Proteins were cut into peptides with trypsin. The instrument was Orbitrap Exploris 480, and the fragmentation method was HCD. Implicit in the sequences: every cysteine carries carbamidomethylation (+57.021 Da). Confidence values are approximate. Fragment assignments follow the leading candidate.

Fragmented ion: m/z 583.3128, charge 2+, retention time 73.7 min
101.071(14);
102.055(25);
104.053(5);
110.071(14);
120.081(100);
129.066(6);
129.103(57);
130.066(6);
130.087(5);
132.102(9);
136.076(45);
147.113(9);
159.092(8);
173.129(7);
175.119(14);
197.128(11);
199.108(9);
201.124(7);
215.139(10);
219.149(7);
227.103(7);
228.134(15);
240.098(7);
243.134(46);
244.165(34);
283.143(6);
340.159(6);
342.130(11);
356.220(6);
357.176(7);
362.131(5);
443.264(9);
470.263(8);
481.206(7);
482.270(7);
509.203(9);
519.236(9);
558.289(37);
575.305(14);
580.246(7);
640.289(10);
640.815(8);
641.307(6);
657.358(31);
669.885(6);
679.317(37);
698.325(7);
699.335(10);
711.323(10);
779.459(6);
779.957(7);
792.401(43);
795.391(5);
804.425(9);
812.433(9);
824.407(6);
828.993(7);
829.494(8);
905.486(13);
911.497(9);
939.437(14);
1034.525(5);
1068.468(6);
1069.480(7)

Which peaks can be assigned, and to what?
y1 +L	132.102
b5	580.246
b6 +V	679.317
b6++	340.159
b7 +I	792.401
b8 +L	905.486
b9 +E	1034.525
y2-H2O	243.134
y3-H2O	356.220
imm Q	101.071
imm E	102.055
imm H	110.071

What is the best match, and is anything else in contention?
1. HQQEGVILEL [confident]

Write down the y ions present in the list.
y1.

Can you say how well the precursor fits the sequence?
Since the calculated m/z is 583.3142, the error works out to -2.4 ppm.